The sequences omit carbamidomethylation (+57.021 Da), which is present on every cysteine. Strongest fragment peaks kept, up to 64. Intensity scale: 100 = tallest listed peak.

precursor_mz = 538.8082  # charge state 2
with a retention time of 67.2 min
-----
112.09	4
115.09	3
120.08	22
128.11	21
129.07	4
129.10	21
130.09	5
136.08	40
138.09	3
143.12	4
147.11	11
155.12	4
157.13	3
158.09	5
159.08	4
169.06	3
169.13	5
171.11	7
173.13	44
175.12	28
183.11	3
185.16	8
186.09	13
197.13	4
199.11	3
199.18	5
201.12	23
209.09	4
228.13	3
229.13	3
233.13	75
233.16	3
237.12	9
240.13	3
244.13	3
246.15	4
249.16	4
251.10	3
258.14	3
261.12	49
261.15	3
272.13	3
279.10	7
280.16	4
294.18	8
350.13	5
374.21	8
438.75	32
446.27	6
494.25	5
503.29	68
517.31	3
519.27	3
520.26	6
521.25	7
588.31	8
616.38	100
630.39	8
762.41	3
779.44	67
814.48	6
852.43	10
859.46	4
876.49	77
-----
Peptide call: VTPYLGSLAR
Estimated confidence: firm
Modified residues: none
Chemical formula: C49H81N13O14
Error: -0.7 ppm
Matched intensity: 73%
Backbone bonds with an ion: 7 of 9
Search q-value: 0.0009
Source protein: Glutamate dehydrogenase (gdhA, Q1LRE2)
Position in protein: 38-47
Order not fixed by the main ion series: V1-T2, S7-L8
Peaks accounted for: 112.09 = immonium R-17, 136.08 = immonium Y, 143.12 = int LG-28, 158.09 = y1-17, 171.11 = int LG, 173.13 = a2, 175.12 = y1, 183.11 = b2-18, 199.11 = int TP, 201.12 = b2, 229.13 = y2-17, 233.13 = int PY-28, 240.13 = int LGS-18, 246.15 = y2, 258.14 = int LGS, 261.12 = int PY, 280.16 = b3-18, 374.21 = int PYL, 438.75 = y8(2+), 446.27 = y4, 503.29 = y5, 616.38 = y6, 762.41 = y7-17, 779.44 = y7, 859.46 = y8-17, 876.49 = y8

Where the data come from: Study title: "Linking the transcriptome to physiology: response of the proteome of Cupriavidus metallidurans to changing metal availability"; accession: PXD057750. Material from Cupriavidus metallidurans CH34 was analysed. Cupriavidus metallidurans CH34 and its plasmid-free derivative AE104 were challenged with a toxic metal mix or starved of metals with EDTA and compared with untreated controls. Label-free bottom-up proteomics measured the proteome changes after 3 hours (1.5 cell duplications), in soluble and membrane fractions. The proteins had been digested by trypsin. The instrument in this experiment was Orbitrap Exploris 480; ions were fragmented by HCD.